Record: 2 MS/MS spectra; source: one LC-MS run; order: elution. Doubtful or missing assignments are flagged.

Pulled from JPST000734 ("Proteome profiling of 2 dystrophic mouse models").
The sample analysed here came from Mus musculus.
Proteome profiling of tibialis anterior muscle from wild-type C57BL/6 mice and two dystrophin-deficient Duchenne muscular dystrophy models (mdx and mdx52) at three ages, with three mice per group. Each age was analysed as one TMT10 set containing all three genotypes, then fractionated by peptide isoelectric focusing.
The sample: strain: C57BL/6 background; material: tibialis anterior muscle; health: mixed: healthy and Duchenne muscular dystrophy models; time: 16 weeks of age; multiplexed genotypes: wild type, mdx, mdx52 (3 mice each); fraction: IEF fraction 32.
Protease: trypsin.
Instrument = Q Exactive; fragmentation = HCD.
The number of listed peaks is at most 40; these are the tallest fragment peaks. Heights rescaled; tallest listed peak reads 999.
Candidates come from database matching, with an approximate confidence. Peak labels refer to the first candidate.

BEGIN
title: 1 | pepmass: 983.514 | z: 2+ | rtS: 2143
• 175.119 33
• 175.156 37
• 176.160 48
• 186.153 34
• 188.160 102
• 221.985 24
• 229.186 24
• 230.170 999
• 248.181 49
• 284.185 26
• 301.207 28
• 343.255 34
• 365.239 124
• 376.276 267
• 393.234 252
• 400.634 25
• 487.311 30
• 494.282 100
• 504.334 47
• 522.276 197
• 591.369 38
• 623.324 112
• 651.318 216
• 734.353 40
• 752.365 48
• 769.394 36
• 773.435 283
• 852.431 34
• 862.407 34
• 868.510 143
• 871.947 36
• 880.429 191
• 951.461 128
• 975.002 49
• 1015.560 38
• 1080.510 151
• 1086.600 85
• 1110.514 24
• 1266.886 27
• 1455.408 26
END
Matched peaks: cleaved tag (230.17), a1 (365.24), y1 (376.28), b1 (393.23), y2-NH3 (487.31), a2 (494.28), y2 (504.33), b2 (522.28), y3 (591.37), a3 (623.32), b3 (651.32), b4-H2O (734.35), b4 (752.37), y5 (773.44), a5 (852.43), b5-H2O (862.41), y6-H2O (868.51), b5 (880.43), b6 (951.46), precursor-NH3 2+ (975.00), y7 (1015.56), b7 (1080.51), y8 (1086.60)
Sequence: (tmt)-YEETQAELE(-h2o)ASQK(tmt) [likely] or (tmt)-YEETQAELEAS(-h2o)QK(tmt) [long shot]

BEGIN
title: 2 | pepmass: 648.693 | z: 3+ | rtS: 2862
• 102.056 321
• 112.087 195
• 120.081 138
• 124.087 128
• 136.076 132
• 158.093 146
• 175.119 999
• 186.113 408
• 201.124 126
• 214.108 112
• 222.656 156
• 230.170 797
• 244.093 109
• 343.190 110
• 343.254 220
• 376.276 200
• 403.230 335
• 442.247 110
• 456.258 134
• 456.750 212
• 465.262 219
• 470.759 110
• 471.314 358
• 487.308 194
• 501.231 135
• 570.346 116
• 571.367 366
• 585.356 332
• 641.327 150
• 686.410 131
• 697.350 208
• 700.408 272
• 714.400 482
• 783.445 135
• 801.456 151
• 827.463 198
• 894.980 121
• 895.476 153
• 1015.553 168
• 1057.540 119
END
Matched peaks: E immonium (102.06), R-NH3 immonium (112.09), y1-NH3 (158.09), y1 (175.12), y3 2+ (222.66), cleaved tag (230.17), b1 (343.25), y7-H2O 2+ (456.26), y7-NH3 2+ (456.75), y7 2+ (465.26), b2 (571.37), b3 (700.41), b4-H2O (783.45), b4 (801.46), b6 (1015.55)
Sequence: (tmt)-IK(succ)ETVDQVEELRR [very likely]
PTMs: a TMT 6/10/11-plex tag on the N-terminus and succinylation on K2 | Matched intensity: 49% | Bond coverage: 7 of 12